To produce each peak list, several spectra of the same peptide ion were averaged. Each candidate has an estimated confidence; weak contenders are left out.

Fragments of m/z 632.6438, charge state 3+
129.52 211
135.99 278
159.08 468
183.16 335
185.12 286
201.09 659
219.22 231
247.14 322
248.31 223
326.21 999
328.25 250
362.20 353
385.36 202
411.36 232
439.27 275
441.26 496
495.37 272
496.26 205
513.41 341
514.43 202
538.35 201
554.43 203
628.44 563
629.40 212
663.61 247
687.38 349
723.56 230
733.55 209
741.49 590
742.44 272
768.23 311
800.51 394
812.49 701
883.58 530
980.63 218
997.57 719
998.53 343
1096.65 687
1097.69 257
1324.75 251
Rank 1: MDDPLDIVNAAIDQHTK
Assignment confidence: high
Modified residues: none
Chemical formula: C80H130N22O29S
Share of listed intensity explained: 62%
Backbone bonds with an ion: 12 of 16
What each peak is: 219.22 -> a2, 247.14 -> b2, 362.20 -> b3, 385.36 -> y3, 441.26 -> b4-H2O or b8-H2O^2, 495.37 -> y4-H2O, 513.41 -> y4, 628.44 -> y5, 629.40 -> y5 isotope, 687.38 -> b6, 723.56 -> y6-H2O, 741.49 -> y6, 742.44 -> y6 isotope, 768.23 -> y14^2, 800.51 -> b7, 812.49 -> y7, 883.58 -> y8, 980.63 -> y9-NH3, 997.57 -> y9, 998.53 -> y9 isotope, 1096.65 -> y10, 1097.69 -> y10 isotope, 1324.75 -> y12

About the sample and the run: This one is from Zea mays. Fragmented using HCD. Fragment masses are of low resolution, good to about 0.5 m/z.